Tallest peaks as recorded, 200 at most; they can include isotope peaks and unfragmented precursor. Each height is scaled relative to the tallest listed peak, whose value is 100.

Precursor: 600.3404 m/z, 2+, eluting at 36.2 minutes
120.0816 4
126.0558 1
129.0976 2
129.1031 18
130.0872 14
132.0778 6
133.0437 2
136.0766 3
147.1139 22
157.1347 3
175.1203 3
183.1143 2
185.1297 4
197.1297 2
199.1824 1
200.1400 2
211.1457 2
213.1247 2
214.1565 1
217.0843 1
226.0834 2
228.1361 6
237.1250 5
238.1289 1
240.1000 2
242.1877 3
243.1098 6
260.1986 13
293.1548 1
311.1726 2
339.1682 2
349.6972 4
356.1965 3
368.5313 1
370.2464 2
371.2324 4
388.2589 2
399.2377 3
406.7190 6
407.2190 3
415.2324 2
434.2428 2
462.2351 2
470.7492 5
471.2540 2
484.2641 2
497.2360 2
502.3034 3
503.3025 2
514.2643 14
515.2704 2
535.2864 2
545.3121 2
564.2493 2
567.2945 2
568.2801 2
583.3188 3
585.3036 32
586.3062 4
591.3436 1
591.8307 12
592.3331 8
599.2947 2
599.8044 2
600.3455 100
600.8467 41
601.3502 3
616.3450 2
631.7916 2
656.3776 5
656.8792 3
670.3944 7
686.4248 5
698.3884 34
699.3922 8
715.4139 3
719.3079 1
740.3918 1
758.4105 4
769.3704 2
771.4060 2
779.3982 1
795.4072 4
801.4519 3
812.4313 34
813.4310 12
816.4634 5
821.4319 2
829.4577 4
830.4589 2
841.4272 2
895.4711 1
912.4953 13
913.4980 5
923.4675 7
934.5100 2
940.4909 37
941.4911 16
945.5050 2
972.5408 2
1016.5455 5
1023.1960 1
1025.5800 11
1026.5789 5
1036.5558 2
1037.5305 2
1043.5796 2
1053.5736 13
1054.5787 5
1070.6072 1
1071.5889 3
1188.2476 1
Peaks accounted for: 147.11 (y1), 260.20 (y2), 388.26 (y3), 502.30 (y4), 686.42 (y6), 801.45 (y7), 1043.58 (y9), 399.24 (b3), 514.26 (b4), 585.30 (b5), 293.15 (b5(2+)), 698.39 (b6), 349.70 (b6(2+)), 812.43 (b7), 406.72 (b7(2+)), 940.49 (b8), 470.75 (b8(2+)), 1053.57 (b9), 129.10 (y1-H2O), 130.09 (y1-NH3), 242.19 (y2-H2O), 370.25 (y3-H2O), 371.23 (y3-NH3), 497.24 (b4-NH3), 567.29 (b5-H2O), 568.28 (b5-NH3), 795.41 (b7-NH3), 923.47 (b8-NH3), 462.24 (b8-NH3(2+)), 1036.56 (b9-NH3), 670.39 (a6), 912.50 (a8), 1025.58 (a9), 591.34 (p-H2O(2+)), 591.83 (p-NH3(2+)), 600.35 (p(2+)), 157.13 (AL-CO internal), 185.13 (AL internal), 200.14 (LN-CO internal), 228.14 (LN internal), 243.11 (NQ internal), 356.20 (LNQ internal), 407.22 (b7(2+)+i), 471.25 (b8(2+)+i), 503.30 (y4+i), 515.27 (b4+i), 586.31 (b5+i), 592.33 (p-NH3(2+)+i), 600.85 (p(2+)+i), 601.35 (p(2+)+2i), 699.39 (b6+i), 813.43 (b7+i), 913.50 (a8+i), 941.49 (b8+i), 1026.58 (a9+i), 1054.58 (b9+i)
Assignment: RLEDALNQLK 0.99
Cleavages seen: 8 of 9 | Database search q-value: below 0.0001 | Protein's organism: Trichoplusia ni | Precursor neutral mass: 1198.666 Da | Residues the ladder does not order: L2-E3

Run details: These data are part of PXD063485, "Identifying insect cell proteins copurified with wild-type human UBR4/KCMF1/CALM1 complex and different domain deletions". The biological source of the sample is Trichoplusia ni. Recorded for this sample: strain: High Five cells; material: purified recombinant human UBR4/KCMF1/CALM1 complex with copurified insect proteins; extract: HisTrap affinity and size-exclusion purification. The proteins had been digested by trypsin. MS2 spectra: HCD, acquired on Orbitrap Exploris 480.